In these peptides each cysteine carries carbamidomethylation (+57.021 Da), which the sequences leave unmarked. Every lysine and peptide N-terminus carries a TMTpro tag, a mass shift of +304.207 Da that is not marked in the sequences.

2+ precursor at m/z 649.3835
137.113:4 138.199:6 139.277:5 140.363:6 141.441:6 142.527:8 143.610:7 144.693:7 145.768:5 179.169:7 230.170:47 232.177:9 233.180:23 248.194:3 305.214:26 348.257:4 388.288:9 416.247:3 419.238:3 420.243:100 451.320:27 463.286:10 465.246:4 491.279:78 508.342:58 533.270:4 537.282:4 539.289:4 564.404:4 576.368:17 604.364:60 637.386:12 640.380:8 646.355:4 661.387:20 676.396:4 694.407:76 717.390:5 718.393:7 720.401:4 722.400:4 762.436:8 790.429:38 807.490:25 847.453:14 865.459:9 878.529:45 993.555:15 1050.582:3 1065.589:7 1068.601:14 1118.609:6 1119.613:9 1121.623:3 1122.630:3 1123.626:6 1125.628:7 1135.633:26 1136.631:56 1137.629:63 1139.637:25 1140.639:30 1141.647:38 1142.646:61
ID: DAIGEGK
ID confidence: near certain
Alternative assignments: none in contention
Theoretical neutral mass: 1296.7535 Da
Explained intensity: 52%
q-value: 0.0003
From protein: Myelin-oligodendrocyte glycoprotein (MOG, Q16653)
Location: 103-109
Protein's organism: Homo sapiens
Stretches of unproven order: none
What each peak is:
137.113 4 ?
138.199 6 ?
139.277 5 ?
140.363 6 ?
141.441 6 ?
142.527 8 ?
143.610 7 ?
144.693 7 ?
145.768 5 ?
179.169 7 ?
230.170 47 ?
232.177 9 ?
233.180 23 ?
248.194 3 ?
305.214 26 whole tag
348.257 4 ?
388.288 9 ?
416.247 3 ?
419.238 3 ?
420.243 100 b1
451.320 27 y1
463.286 10 a2
465.246 4 ?
491.279 78 b2
508.342 58 y2
533.270 4 ?
537.282 4 ?
539.289 4 ?
564.404 4 ?
576.368 17 a3
604.364 60 b3
637.386 12 y3
640.380 8 precursor-H2O^2
646.355 4 ?
661.387 20 b4
676.396 4 y4-H2O
694.407 76 y4
717.390 5 ?
718.393 7 ?
720.401 4 ?
722.400 4 ?
762.436 8 a5
790.429 38 b5
807.490 25 y5
847.453 14 b6
865.459 9 ?
878.529 45 y6
993.555 15 ?
1050.582 3 ?
1065.589 7 ?
1068.601 14 ?
1118.609 6 ?
1119.613 9 ?
1121.623 3 ?
1122.630 3 ?
1123.626 6 ?
1125.628 7 ?
1135.633 26 ?
1136.631 56 ?
1137.629 63 ?
1139.637 25 ?
1140.639 30 ?
1141.647 38 ?
1142.646 61 ?

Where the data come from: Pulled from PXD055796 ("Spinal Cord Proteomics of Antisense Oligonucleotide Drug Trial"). The origin of the sample is Homo sapiens. The sample: run type: fraction series; material: spinal cord tissue; extract: high-pH reversed-phase peptide fraction; fraction: 62. Digested with trypsin. The spectra come from Orbitrap Astral, and fragmentation was by HCD.